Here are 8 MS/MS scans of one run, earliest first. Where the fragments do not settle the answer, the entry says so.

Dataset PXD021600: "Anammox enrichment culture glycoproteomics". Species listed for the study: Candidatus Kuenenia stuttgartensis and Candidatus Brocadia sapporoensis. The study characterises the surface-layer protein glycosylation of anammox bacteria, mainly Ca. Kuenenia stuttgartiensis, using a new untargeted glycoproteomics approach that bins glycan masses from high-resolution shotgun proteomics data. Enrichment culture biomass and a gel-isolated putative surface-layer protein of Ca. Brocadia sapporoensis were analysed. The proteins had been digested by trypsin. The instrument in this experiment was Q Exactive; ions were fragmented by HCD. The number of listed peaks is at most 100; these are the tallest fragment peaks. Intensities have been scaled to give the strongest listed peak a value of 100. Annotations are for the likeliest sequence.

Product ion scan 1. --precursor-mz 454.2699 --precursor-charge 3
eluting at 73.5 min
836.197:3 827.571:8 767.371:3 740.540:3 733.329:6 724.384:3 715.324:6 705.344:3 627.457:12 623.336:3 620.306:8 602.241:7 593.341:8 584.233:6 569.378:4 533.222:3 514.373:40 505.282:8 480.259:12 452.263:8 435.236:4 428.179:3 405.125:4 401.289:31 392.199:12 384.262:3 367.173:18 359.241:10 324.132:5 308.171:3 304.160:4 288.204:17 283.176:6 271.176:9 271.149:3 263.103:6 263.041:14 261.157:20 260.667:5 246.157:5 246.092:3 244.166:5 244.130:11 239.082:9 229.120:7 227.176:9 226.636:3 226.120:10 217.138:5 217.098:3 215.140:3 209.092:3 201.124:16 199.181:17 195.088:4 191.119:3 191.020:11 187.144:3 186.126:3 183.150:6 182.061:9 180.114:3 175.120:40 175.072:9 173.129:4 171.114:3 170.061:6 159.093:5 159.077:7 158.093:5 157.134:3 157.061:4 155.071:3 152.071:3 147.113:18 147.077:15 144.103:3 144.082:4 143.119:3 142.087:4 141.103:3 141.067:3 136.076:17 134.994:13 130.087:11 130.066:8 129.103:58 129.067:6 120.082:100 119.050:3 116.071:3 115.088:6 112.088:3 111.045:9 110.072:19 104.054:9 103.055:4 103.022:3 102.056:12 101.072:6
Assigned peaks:
175.12  y1
288.20  y2
401.29  y3
514.37  y4
627.46  y5
740.54  y6
827.57  y7
175.07  b2
405.13  b4
533.22  b5
733.33  b7
367.17  b7 2+
480.26  b9 2+
593.34  b11 2+
158.09  y1-NH3
271.18  y2-NH3
384.26  y3-NH3
157.06  b2-H2O
602.24  b6-H2O
715.32  b7-H2O
147.08  a2
705.34  a7
112.09  Imm-R-NH3
Matches:
- SSDDKSILLLLR as its M+1 isotope (99%)
Intensity explained: 29%

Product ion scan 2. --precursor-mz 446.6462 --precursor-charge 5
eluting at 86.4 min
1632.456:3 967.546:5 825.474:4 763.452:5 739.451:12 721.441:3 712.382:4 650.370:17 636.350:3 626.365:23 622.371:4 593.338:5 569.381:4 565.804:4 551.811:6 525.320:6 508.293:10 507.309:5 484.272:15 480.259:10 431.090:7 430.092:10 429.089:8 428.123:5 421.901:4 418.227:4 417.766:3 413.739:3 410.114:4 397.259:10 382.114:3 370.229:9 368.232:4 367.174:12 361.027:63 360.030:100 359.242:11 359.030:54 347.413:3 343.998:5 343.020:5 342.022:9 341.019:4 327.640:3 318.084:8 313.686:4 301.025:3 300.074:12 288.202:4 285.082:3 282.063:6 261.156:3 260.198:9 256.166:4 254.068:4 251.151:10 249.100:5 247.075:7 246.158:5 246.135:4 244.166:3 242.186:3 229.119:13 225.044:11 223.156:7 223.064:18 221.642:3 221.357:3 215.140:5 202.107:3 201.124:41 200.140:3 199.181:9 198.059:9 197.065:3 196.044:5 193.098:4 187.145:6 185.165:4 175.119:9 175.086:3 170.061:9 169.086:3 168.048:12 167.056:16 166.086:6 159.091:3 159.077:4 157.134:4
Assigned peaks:
260.20  y2
397.26  y3
525.32  y4
626.37  y5
313.69  y5 2+
739.45  y6
370.23  y6 2+
256.17  b3
650.37  b6
763.45  b7
967.55  b9
484.27  b9 2+
565.80  b10 2+
242.19  y2-H2O
507.31  y4-H2O
508.29  y4-NH3
721.44  y6-H2O
417.77  y7-H2O 2+
622.37  a6
Matches:
- AAIKEHLFGYMDLLTQHIK as its M+1 isotope (99%)
Intensity explained: 19% | Protein match: Hemerythrin HHE cation binding domain protein (KsCSTR_40340, Q1Q7N9) | Location: 189-207

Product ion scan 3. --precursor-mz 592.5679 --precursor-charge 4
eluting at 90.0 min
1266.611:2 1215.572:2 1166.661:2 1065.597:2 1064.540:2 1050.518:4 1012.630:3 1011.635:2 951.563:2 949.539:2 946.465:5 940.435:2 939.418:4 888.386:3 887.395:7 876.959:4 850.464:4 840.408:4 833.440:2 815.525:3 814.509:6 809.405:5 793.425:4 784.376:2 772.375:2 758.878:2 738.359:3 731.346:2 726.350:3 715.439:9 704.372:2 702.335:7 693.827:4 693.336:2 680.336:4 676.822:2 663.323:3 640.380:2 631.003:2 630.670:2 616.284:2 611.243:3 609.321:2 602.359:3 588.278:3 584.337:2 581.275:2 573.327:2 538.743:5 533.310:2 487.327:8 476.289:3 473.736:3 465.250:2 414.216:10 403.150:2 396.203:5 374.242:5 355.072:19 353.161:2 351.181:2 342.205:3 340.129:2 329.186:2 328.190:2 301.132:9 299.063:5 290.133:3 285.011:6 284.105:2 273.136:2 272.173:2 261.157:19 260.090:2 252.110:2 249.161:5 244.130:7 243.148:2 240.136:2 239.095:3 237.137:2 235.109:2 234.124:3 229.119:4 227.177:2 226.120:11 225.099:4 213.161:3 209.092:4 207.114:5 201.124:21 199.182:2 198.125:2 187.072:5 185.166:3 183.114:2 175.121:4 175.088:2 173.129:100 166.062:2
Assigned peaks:
261.16  y2
374.24  y3
487.33  y4
602.36  y5
715.44  y6
814.51  y7
951.56  y8
476.29  y8 2+
1065.60  y9
533.31  y9 2+
1166.66  y10
640.38  y11 2+
833.44  y15 2+
876.96  y16 2+
630.67  y17 3+
201.12  b2
351.18  b6 2+
243.15  y2-H2O
244.13  y2-NH3
584.34  y5-H2O
183.11  b2-H2O
173.13  a2
185.17  internal VL-CO
199.18  internal LL-CO
213.16  internal VL
225.10  internal HS
227.18  internal LL
229.12  internal DI
237.14  internal HV
252.11  internal NH
260.09  internal SDG
273.14  internal YH-CO
301.13  internal YH
328.19  internal VDI
329.19  internal ITN
340.13  internal HSD
342.21  internal IDL
353.16  internal TNH
414.22  internal LYH
465.25  internal HVID
631.00  y17 3+ iso1
Matches:
- TVLYHSDGVDITNHVIDLLNK as its M+1 isotope (99%)
Intensity explained: 56%

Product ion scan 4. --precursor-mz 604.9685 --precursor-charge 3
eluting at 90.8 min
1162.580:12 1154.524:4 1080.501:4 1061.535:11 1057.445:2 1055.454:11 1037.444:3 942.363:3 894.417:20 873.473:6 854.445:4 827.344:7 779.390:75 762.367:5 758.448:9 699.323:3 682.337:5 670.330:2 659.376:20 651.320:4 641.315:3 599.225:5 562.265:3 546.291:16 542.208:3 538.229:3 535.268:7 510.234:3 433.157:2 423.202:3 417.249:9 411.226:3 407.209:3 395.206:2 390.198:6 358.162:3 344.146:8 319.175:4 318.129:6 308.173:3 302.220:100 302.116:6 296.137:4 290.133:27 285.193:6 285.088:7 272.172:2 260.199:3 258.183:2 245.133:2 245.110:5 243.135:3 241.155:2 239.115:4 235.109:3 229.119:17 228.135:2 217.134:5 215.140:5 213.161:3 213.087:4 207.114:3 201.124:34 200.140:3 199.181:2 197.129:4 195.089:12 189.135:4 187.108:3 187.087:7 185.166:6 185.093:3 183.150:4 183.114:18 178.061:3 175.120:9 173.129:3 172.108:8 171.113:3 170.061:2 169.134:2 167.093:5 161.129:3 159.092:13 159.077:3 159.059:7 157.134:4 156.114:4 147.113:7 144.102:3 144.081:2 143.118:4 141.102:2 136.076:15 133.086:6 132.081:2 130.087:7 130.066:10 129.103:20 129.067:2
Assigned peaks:
189.14  y1
302.22  y2
417.25  y3
546.29  y4
659.38  y5
758.45  y6
873.47  y7
1061.54  y9
1162.58  y10
229.12  b2
344.15  b3
651.32  b6
1055.45  b10
1154.52  b11
172.11  y1-NH3
285.19  y2-NH3
641.32  y11-H2O 2+
670.33  y12-NH3 2+
1037.44  b10-H2O
201.12  a2
296.14  internal GHT
308.17  internal IGH
358.16  internal IED
423.20  internal DIGH
Matches:
- LDDIGHTGMDVIEDIR[Methyl] (90%)
Intensity explained: 39% | Protein match: Probable transaldolase (fsaA, Q1Q794) | Location: 133-148

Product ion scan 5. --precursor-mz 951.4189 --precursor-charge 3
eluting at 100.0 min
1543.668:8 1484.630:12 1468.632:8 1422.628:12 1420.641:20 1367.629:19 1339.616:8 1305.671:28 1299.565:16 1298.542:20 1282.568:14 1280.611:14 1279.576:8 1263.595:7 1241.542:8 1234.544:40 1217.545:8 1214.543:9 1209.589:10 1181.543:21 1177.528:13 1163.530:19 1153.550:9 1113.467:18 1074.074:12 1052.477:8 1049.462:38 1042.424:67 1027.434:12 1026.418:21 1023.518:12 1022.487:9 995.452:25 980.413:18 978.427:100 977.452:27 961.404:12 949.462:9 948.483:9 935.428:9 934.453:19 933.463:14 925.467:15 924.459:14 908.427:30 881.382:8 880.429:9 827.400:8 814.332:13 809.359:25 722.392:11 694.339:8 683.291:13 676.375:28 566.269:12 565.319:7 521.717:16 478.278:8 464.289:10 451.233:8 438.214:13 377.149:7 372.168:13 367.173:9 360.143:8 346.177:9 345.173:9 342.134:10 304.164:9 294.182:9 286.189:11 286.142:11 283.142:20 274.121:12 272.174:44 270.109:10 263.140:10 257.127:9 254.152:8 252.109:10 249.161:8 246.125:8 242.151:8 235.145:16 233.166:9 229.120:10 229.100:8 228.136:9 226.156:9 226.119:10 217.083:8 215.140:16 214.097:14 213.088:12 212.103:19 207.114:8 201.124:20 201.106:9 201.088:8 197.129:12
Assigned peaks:
683.29  y5
814.33  y6
1042.42  y8
521.72  y8 2+
1113.47  y9
1241.54  y10
1298.54  y11
1484.63  y12
367.17  b4
438.21  b5
566.27  b6
694.34  b7
809.36  b8
908.43  b9
995.45  b10
1181.54  b11
1367.63  b12
1049.46  y9-CH4SO
1177.53  y10-CH4SO
1234.54  y20-NH3 2+
212.10  b3-H2O
977.45  b10-H2O
978.43  b10-NH3
1163.53  b11-H2O
880.43  a9
1153.55  a11
257.13  internal GQA
360.14  internal PMM
372.17  internal WGQ
Matches:
- GTAHAQQDVSWWWGQAPMMM[Oxidation]EMTR as its M+1 isotope (70%)
- GTAHAQQDVSWWWGQAPMMMEM[Oxidation]TR as its M+1 isotope (30%)
Protein match: Putative hydroxylamine oxidoreductase hao (hao_2, A0A2C9CG41) | Location: 502-525

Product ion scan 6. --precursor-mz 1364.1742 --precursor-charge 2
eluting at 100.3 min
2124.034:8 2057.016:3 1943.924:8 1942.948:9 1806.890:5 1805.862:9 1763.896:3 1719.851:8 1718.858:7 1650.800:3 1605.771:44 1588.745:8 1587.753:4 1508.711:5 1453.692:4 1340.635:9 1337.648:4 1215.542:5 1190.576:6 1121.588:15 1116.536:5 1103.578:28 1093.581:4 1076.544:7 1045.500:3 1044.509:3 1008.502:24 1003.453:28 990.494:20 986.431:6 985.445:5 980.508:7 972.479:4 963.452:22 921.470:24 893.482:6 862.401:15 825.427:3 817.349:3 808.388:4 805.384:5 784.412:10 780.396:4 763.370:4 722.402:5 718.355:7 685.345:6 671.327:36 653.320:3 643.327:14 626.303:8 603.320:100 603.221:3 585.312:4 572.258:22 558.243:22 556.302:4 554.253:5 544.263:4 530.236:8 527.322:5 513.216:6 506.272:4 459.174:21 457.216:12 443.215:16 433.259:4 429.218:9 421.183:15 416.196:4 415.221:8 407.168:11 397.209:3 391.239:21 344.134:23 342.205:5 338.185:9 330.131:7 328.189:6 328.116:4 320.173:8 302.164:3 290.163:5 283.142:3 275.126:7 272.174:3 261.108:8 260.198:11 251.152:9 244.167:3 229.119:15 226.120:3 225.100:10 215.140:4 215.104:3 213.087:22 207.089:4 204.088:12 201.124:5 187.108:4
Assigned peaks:
260.20  y2
391.24  y3
506.27  y4
603.32  y5
718.36  y6
805.38  y7
862.40  y8
963.45  y9
1076.54  y10
1190.58  y11
1337.65  y12
1508.71  y14
1605.77  y15
1718.86  y16
1805.86  y17
1942.95  y18
229.12  b2
443.22  b4
572.26  b5
671.33  b6
784.41  b7
921.47  b8
1008.50  b9
1121.59  b10
1763.90  b16
2124.03  b20
585.31  y5-H2O
1587.75  y15-H2O
1588.75  y15-NH3
554.25  b5-H2O
653.32  b6-H2O
990.49  b9-H2O
1103.58  b10-H2O
201.12  a2
415.22  a4
544.26  a5
893.48  a8
980.51  a9
187.11  internal DV-CO
207.09  internal HS-H2O
213.09  internal DP
215.10  internal DV
215.14  internal IT
225.10  internal HS
251.15  internal IH
320.17  internal IHS-H2O
328.12  internal DPD
328.19  internal VEV
330.13  internal DDV
338.19  internal IHS
342.21  internal EVI
416.20  internal PGNF
457.22  internal PDML
459.17  internal DDVE
530.24  internal PGNFN
643.33  internal PGNFNI
1719.85  y16 iso1
Matches:
- IDDVEVIHSLPGNFNITGSDPDMLK as its M+1 isotope (98%)
Intensity explained: 71%

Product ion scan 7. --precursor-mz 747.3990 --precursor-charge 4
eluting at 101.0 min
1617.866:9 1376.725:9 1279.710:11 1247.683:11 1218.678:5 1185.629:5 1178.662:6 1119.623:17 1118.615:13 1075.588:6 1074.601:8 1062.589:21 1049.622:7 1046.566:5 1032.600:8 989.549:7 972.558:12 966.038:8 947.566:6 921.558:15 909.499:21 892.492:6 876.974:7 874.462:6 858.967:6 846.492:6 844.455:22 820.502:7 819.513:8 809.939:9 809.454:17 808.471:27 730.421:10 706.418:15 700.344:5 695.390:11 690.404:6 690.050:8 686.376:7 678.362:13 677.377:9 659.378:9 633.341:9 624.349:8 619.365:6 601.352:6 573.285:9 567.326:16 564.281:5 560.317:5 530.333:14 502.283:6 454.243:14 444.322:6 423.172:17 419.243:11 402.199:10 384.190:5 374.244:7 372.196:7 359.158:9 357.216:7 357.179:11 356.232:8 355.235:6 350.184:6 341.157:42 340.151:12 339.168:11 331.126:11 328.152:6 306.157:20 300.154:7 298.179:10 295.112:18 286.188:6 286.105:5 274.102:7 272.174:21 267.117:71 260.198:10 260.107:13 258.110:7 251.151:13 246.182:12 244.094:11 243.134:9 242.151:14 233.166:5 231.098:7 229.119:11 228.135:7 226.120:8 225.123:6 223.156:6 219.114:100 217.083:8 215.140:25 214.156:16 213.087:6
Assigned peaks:
246.18  y2
374.24  y3
530.33  y5
659.38  y6
730.42  y7
844.46  y8
972.56  y9
1119.62  y10
560.32  y10 2+
1247.68  y12
624.35  y12 2+
1376.73  y13
1617.87  y16
858.97  y17 2+
909.50  y18 2+
966.04  y19 2+
690.05  y20 3+
1118.62  y22 2+
295.11  b2
423.17  b3
356.23  y3-H2O
357.22  y3-NH3
267.12  a2
228.14  internal VGA
242.15  internal GAL
258.11  internal EGA
306.16  internal PAH
357.18  internal QID
419.24  internal PAHI
619.37  internal PAHITV
Matches:
- YMQIDVPAHITVGALEGAFKNAEGVQVK as its M+1 isotope (99%)
Intensity explained: 34%

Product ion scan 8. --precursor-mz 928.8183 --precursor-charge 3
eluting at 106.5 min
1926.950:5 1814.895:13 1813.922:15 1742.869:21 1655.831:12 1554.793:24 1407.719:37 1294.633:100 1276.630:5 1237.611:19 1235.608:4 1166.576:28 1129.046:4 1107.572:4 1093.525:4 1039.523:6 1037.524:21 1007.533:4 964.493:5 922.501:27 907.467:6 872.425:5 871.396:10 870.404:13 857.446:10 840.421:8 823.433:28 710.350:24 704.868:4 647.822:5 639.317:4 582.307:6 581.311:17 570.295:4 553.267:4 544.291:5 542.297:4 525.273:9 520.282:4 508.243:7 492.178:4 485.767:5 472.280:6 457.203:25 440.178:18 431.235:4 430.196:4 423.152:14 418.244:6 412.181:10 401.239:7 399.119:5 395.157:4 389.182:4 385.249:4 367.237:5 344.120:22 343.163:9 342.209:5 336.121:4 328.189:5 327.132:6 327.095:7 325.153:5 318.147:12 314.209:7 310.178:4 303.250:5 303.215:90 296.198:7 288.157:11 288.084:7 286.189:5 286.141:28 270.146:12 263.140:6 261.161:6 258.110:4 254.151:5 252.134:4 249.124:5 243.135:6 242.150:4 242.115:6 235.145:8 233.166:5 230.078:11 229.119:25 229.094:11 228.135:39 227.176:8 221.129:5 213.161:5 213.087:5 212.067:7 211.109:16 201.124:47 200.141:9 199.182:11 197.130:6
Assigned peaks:
303.22  y2
418.24  y3
581.31  y4
710.35  y5
823.43  y6
922.50  y7
1037.52  y8
1166.58  y9
1237.61  y10
1294.63  y11
647.82  y11 2+
1407.72  y12
1554.79  y13
1655.83  y14
1742.87  y15
1813.92  y16
907.47  y16 2+
1107.57  y20 2+
228.14  b2
457.20  b4
570.30  b5
857.45  b8
286.19  y2-NH3
1276.63  y11-H2O
211.11  b2-NH3
325.15  b3-NH3
440.18  b4-NH3
553.27  b5-NH3
639.32  b6-H2O
840.42  b8-NH3
200.14  a2
542.30  a5
199.18  internal LL-CO
201.12  internal LS
213.16  internal VI
221.13  internal TF-CO
227.18  internal LL
229.09  internal NN
229.12  internal DL
230.08  internal ND
233.17  internal FL-CO
242.15  internal LGA
243.14  internal IE
249.12  internal TF
258.11  internal GAE
261.16  internal FL
270.15  internal LSS-H2O
288.16  internal LSS
296.20  internal SLL-H2O
314.21  internal SLL
328.19  internal DVI
343.16  internal NDL
344.12  internal NND
385.25  internal SLLA
401.24  internal LSSL
430.20  internal NDLS
Matches:
- LNNDLSSLLASTFLGAEDVIEYDKR as its M+1 isotope (99%)
Intensity explained: 75% | Protein match: Putative cell surface glycoprotein (S-layer protein) (flu, Q1Q7D5) | Location: 705-729